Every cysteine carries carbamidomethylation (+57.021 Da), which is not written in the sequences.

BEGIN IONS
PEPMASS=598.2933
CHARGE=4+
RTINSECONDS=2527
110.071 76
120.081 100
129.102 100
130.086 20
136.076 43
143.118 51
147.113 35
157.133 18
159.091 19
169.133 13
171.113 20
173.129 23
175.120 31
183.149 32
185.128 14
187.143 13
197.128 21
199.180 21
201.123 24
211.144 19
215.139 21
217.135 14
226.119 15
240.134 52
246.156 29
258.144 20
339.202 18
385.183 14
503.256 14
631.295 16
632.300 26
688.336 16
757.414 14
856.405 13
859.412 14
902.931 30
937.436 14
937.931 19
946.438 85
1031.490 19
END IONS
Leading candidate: GTVAGLSSMFRELGQSHEQEAR [secure, 99%]
Modified residues: none; Chemical formula: C99H160N32O35S; Precursor error: -0.2 ppm; Stretches of unproven order: G1-V3, G5-L6, M9-S16, Q19-E20
Peak labels: 110.071 is imm. H, 120.081 is imm. F, 143.118 is int(VA-CO), 171.113 is int(VA), 173.129 is int(TV-CO), 175.120 is y1, 201.123 is int(TV), 240.134 is b3-H2O, 246.156 is y2, 258.144 is b3, 385.183 is y6 2+, 503.256 is y4, 631.295 is y16 3+, 632.300 is y5, 859.412 is y14 2+, 902.931 is y15 2+, 937.436 is y16-H2O 2+, 937.931 is y16-NH3 2+, 946.438 is y16 2+, 1031.490 is y18 2+

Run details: MS2 fragmentation method: HCD. These are synthetic peptides, not a digest.